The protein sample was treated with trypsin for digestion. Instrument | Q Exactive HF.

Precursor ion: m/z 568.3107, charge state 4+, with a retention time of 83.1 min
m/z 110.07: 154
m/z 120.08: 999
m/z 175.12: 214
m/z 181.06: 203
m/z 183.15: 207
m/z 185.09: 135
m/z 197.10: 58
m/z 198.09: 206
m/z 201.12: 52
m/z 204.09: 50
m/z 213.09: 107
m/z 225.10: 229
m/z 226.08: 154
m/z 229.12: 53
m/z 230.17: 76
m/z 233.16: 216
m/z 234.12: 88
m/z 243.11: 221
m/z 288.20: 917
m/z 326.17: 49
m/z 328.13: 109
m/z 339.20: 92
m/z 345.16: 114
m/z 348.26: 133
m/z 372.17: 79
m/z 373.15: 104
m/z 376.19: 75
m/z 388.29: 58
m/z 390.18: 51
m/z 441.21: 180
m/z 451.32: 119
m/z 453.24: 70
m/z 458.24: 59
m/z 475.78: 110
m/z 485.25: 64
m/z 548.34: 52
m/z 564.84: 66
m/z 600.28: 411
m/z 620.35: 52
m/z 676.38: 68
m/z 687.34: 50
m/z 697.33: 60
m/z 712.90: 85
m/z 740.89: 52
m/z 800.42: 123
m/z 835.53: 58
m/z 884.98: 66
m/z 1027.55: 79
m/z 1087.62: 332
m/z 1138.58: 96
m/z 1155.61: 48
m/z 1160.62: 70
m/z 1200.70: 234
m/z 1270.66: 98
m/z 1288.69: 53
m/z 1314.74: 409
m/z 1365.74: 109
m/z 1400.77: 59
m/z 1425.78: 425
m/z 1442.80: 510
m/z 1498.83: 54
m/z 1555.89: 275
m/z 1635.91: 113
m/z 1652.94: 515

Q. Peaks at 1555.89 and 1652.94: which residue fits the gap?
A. Taking the difference yields 97.05, in agreement with proline (P), residue mass 97.05.

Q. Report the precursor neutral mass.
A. Computed: 2269.214 Da. Method: (m/z − 1.00728) × 4.

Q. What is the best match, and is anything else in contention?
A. QNFIDPLQNLHDK(tmtpro)DLR
Confidence: high, 99%

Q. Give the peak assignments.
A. 120.08 Imm-F | 288.20 y2 | 1652.94 y11 | 1442.80 y9 | 1425.78 y9-NH3 | 600.28 b5-H2O | 1314.74 y8 | 1087.62 y6 | 1555.89 y10 | 1200.70 y7 | 225.10 b2-H2O | 243.11 b2 | 175.12 y1 | 226.08 b2-NH3 | 110.07 Imm-H | 185.09 int DP-CO | 800.42 int HDK(tmtpro)D | 1635.91 y11-NH3 | 475.78 y5^2 | 213.09 int DP | 373.15 b3-NH3 | 339.20 int PLQ | 712.90 y9-H2O^2 | 372.17 b3-H2O | 376.19 int FID | 453.24 int PLQN | 485.25 b4-H2O | 697.33 b6-H2O | 835.53 y4 | 229.12 int ID | 201.12 int ID-CO | 548.34 int DK(tmtpro) | 390.18 b3 | 326.17 int IDP

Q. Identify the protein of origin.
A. Endophilin-A1 (Sh3gl2, O35179), residues 137 to 152.

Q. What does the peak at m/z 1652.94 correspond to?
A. Identity of m/z 1652.94: y11 - the last 11 residues (PLQNLHDKDLR), charge 1+.

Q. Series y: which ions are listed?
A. y1, y2, y4, y5, y6, y7, y8, y9, y10 and y11.

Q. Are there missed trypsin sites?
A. Cleavage was missed after K13, for a total of 1.